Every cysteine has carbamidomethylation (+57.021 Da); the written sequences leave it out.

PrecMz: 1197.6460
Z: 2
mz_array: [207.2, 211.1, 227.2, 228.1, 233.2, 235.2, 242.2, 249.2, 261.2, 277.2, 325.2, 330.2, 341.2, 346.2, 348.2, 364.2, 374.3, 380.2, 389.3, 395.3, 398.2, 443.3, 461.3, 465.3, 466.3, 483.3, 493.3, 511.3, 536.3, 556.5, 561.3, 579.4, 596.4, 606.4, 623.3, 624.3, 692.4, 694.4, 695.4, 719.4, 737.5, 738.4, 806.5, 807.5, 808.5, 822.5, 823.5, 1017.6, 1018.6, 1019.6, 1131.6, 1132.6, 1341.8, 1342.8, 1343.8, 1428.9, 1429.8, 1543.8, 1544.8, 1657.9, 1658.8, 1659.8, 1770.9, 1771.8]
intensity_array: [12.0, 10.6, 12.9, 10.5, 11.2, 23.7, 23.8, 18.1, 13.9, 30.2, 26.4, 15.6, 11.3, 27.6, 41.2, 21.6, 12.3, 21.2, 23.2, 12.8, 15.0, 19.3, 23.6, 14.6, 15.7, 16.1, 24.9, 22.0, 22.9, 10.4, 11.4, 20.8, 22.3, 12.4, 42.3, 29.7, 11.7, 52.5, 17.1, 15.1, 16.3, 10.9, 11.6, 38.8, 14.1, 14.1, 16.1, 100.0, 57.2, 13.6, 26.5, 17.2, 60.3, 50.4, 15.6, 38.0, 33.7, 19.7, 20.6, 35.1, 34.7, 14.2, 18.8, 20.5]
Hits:
1) LYSFLLNDSPLNPLLASFFSK[Label:13C(6)15N(2)] - confident, 99%
Mods: a heavy SILAC label on K21 | Formula: C109[13C]6H172N22[15N]2O31 | Mass error: +0.5 ppm | Explained intensity: 68% | Protein match: Serine/threonine-protein phosphatase 6 regulatory subunit 3 (PPP6R3, Q5H9R7) | Species: Homo sapiens | Residues whose order the peaks leave open: L1-Y2, P10-L11, P13-L14, S20-K21
Annotation:
ion	m/z
y2	242.2
y3	389.3
y4	536.3
y5	623.3
y6	694.4
y7	807.5
y9	1017.6
y10	1131.6
y12	1341.8
y13	1428.9
y14	1543.8
y15	1657.9
y16	1770.9
b2	277.2
b3	364.2
b4	511.3
b5	624.3
b6	737.5
b3-H2O	346.2
b4-H2O	493.3
b6-H2O	719.4
a2	249.2
a4	483.3
a5	596.4
a7	823.5
b5-H2O or y5-NH3	606.4
y6 iso1	695.4
y7 iso1	808.5
y9 iso1	1018.6
y12 iso1	1342.8
y13 iso1	1429.8
y14 iso1	1544.8
y15 iso1	1658.8
y16 iso1	1771.8

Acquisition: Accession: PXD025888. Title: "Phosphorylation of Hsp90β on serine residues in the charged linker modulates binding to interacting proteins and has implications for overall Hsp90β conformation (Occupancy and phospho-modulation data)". This sample is of Homo sapiens origin. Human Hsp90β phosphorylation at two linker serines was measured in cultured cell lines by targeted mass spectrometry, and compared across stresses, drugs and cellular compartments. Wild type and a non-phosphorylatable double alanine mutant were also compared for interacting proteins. For these measurements the instrument was Orbitrap Fusion. The fragment scans are low resolution (about ±0.5 m/z).